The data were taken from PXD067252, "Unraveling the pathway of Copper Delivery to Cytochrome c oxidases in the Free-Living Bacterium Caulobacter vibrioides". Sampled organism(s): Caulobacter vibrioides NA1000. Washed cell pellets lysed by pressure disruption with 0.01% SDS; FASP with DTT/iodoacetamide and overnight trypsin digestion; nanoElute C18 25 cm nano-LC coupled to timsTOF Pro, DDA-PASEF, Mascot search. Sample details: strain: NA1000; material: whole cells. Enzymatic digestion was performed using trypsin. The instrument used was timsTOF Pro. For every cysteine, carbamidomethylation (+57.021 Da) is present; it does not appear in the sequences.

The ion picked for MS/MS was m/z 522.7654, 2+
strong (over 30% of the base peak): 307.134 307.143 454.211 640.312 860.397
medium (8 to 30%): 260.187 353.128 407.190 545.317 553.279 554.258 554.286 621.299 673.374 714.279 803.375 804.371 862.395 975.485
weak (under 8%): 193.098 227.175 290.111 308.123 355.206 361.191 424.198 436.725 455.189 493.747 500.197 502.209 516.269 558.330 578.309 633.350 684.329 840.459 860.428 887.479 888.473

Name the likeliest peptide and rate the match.
ALGYSVFCK (confidence 0.99)

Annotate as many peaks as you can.
y(7)	860.40
y(3)	454.21
y(5)	640.31
y(2)	307.14
y(4)	553.28
int. GYSV	407.19
y(6)	803.38
int. GYS-H2O	290.11
int. GYS	308.12